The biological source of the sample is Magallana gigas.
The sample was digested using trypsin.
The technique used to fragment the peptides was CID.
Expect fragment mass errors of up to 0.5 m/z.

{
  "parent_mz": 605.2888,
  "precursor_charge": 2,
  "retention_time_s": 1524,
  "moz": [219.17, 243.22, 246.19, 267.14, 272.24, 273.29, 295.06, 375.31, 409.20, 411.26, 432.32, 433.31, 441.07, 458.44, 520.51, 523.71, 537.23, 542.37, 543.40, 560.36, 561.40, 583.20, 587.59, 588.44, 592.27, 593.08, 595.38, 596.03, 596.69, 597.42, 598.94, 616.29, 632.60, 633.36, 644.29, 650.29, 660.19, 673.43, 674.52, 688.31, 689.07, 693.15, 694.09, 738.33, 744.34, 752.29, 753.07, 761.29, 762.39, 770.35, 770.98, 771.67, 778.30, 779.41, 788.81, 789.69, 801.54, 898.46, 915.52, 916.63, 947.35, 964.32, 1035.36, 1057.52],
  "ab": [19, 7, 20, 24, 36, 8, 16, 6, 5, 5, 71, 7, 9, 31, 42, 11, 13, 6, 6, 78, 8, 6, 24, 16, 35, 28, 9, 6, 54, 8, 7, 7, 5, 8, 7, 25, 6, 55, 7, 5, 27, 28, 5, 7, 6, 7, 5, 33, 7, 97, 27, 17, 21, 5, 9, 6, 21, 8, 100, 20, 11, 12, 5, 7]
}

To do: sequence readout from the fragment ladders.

The precursor at m/z 605.2888 with charge 2+ has a neutral mass of 1208.563 Da.

y ions read from the C-terminal end; the starting point is water plus a proton (19.018):
y2 246.19: +227.17 = maybe A + R, or K/Q + V, or L/I + N; order not shown
y3 375.31: +129.12 = E
y4 432.32: +57.01 = G
y5 560.36: +128.04 = K/Q
y6 673.43: +113.07 = L/I
y7 801.54: +128.11 = K/Q
y8 915.52: +113.98 = N
Subtracting the last y ion from MH+: 294.05 = maybe F + F, or F + M(+15.99), or M + Y, or M(+15.99) + M(+15.99); order not shown

The b series goes from the N-terminus, and its starting value is a proton (1.007):
b2 295.06: +294.05 = maybe F + F, or F + M(+15.99), or M + Y, or M(+15.99) + M(+15.99); order not shown
b3 409.20: +114.14 = N
b4 537.23: +128.03 = K/Q
b5 650.29: +113.06 = L/I
b6 778.30: +128.01 = K/Q

From these steps alone: (294.05 Da)N(K/Q)L(K/Q)GE(227.17 Da). Read L as L or I.

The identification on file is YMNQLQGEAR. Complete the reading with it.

Gap 294.05 -> YM (294.104)
Gap 227.17 -> AR (227.138)
Total: 1208.561 Da calculated, 1208.563 Da from the precursor.

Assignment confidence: 99%
Peak identities:
246.19 → y2
375.31 → y3
432.32 → y4
560.36 → y5
673.43 → y6
801.54 → y7
915.52 → y8
458.44 → y8²⁺
523.71 → y9²⁺
295.06 → b2
409.20 → b3
537.23 → b4
650.29 → b5
778.30 → b6
542.37 → y5-H2O
898.46 → y8-NH3
633.36 → b5-NH3
947.35 → b8-NH3
267.14 → a2
596.69 → prec-H2O²⁺
433.31 → y4 13C
561.40 → y5 13C
674.52 → y6 13C
779.41 → b6 13C
916.63 → y8 13C